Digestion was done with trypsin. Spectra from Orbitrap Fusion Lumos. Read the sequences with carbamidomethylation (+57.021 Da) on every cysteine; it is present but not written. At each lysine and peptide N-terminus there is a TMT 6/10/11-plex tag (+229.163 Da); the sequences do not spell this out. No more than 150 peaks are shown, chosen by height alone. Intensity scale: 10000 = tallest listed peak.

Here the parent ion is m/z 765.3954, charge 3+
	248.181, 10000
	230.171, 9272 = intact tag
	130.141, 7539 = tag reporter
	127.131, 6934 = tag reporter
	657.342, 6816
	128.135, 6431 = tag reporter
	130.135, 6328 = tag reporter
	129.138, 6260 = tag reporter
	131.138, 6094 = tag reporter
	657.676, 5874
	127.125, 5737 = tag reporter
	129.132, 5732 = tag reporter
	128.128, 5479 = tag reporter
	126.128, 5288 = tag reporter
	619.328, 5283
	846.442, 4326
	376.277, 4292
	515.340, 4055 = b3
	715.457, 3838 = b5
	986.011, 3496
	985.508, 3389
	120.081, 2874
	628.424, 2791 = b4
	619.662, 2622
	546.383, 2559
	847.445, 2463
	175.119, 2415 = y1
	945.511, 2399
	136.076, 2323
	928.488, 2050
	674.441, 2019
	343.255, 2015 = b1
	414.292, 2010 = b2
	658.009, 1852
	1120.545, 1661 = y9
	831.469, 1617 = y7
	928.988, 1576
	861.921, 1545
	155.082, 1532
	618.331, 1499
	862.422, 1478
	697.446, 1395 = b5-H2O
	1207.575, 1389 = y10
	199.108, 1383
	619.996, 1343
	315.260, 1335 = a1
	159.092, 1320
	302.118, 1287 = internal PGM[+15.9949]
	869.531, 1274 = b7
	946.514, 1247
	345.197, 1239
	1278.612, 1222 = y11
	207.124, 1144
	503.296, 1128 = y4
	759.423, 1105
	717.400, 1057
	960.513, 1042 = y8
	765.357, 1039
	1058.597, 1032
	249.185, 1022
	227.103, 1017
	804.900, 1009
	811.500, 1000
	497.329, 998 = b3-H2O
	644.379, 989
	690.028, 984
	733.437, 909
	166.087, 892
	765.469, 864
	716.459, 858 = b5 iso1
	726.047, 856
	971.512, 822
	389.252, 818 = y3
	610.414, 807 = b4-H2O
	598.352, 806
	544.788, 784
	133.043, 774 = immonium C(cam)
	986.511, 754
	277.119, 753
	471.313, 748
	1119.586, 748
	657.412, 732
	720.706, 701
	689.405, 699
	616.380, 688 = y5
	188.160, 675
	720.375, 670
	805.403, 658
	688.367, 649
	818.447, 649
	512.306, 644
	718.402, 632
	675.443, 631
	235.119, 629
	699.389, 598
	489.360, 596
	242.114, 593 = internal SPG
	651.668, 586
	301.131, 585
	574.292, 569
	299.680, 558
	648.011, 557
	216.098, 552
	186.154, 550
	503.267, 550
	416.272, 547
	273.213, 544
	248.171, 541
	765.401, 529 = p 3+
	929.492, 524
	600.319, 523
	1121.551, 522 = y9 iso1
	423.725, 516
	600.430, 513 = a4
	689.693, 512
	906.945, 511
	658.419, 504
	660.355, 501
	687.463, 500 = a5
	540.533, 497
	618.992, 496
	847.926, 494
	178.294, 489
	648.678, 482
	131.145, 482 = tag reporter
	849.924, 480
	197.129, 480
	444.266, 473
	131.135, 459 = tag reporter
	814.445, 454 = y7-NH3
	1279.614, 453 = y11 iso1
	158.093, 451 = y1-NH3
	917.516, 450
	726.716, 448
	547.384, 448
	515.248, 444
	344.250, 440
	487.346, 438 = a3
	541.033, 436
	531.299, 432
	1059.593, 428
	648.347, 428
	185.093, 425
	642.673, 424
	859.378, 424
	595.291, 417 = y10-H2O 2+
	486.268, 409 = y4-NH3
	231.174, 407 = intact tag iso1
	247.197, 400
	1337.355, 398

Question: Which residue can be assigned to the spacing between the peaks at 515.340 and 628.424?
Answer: Observed 113.084, residue mass 113.084, matched to leucine or isoleucine (L/I).

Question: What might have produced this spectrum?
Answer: IATISPGM[+15.9949]ASCENTLNTLR
Certainty: 95%
Other possibilities: IATISP[+15.9949]GMASCENTLNTLR, 5%
Positional isomers that this scan does not fully resolve.

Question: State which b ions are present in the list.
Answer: b1, b2, b3, b4, b5 and b7.